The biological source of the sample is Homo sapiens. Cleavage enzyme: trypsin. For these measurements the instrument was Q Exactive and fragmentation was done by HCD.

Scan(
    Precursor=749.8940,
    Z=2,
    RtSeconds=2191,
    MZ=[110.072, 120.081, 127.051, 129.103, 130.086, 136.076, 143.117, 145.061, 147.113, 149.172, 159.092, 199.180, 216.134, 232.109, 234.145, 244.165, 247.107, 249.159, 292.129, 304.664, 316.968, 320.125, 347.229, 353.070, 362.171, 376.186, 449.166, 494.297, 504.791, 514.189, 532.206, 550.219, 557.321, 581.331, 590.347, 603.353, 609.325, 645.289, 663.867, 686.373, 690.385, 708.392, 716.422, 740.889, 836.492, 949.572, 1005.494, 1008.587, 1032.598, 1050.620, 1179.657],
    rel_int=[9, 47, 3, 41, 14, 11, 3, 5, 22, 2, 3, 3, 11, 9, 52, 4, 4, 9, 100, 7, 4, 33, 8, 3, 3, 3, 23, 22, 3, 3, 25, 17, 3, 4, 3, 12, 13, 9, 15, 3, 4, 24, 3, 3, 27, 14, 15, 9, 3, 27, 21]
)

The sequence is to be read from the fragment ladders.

Neutral precursor mass: 1497.773 Da, from m/z 749.8940 at charge 2+.

The y ions, taken from the C-terminus, build up from water plus a proton (19.018):
y1 147.113: +128.095 = K
y2 234.145: +87.032 = S
y3 347.229: +113.084 = L/I
y4 494.297: +147.068 = F
y5 609.325: +115.028 = D
y6 708.392: +99.067 = V
y7 836.492: +128.100 = K
y8 949.572: +113.080 = L/I
y9 1050.620: +101.048 = T
y10 1179.657: +129.037 = E
Delta (MH+ - last y): 319.12 = an open gap

Take a proton (1.007) as the start and read the b series from the N-terminus:
b 320.125: +319.118 = an open gap
b 449.166: +129.041 = E
b 550.219: +101.053 = T
b 1005.494: +455.275 = an open gap

Result: (319.118 Da)ETLKVDFLSK, incomplete where a mass is shown. Any L could be I.

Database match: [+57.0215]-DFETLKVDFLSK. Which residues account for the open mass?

- [+57.0215]-DF: calculated 319.117, observed 319.118
The peptide's calculated mass is 1497.772 Da.

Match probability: 85%
Fragment annotation:
y1: 147.11
y2: 234.15
y3: 347.23
y4: 494.30
y5: 609.33
y6: 708.39
y7: 836.49
y8: 949.57
y9: 1050.62
y10: 1179.66
y11++: 663.87
b2: 320.13
b3: 449.17
b4: 550.22
b8: 1005.49
y1-H2O: 129.10
y1-NH3: 130.09
y2-H2O: 216.13
y6-H2O: 690.39
y9-H2O: 1032.60
y10-H2O++: 581.33
b4-H2O: 532.21
b5-H2O: 645.29
a1: 145.06
a2: 292.13
precursor-H2O++: 740.89
internal VDF: 362.17
internal DFL: 376.19
Imm-F: 120.08